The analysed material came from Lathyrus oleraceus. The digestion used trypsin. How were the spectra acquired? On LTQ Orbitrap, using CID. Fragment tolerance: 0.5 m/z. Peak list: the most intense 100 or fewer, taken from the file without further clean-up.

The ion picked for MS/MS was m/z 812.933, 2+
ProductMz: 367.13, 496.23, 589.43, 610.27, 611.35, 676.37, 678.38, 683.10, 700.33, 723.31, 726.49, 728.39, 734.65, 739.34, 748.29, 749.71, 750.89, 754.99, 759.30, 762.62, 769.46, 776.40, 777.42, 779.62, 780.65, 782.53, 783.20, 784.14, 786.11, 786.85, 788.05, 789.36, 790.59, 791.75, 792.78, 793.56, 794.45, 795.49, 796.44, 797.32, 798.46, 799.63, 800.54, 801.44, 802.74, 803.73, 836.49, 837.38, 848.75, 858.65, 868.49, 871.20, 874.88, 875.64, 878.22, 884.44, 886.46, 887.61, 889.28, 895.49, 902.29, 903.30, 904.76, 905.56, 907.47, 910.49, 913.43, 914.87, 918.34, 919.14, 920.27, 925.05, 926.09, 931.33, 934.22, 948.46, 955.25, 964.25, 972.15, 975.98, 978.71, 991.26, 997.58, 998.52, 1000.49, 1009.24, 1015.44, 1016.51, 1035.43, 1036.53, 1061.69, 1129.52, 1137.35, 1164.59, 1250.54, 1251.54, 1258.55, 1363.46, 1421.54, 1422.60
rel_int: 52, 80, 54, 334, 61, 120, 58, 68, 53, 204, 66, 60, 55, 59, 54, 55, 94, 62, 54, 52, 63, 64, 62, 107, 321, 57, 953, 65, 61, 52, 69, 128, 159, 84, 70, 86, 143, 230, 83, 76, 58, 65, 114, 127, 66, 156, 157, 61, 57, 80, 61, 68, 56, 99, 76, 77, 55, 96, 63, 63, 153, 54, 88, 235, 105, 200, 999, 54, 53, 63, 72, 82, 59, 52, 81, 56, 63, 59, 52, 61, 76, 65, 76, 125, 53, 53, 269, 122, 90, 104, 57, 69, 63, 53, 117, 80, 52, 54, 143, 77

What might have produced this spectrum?
GVLFATEALLNEYGK
Match confidence: 99%
Runners-up: none found

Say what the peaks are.
| m/z | ion |
|---|---|
| 367.13 | y3 |
| 496.23 | y4 |
| 610.27 | y5 |
| 723.31 | y6 |
| 836.49 | y7 |
| 907.47 | y8 |
| 1036.53 | y9 |
| 789.36 | b8 |
| 1015.44 | b10 |
| 1129.52 | b11 |
| 1258.55 | b12 |
| 1421.54 | b13 |
| 700.33 | b7-H2O |
| 884.44 | b9-H2O |
| 997.58 | b10-H2O |
| 803.73 | parent-H2O^2+ |
| 611.35 | y5 iso1 |
| 837.38 | y7 iso1 |
| 1016.51 | b10 iso1 |
| 1422.60 | b13 iso1 |

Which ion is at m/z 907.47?
mz=907.47; ion=y8; description=the last 8 residues (ALLNEYGK), charge 1+

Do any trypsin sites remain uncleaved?
There are none.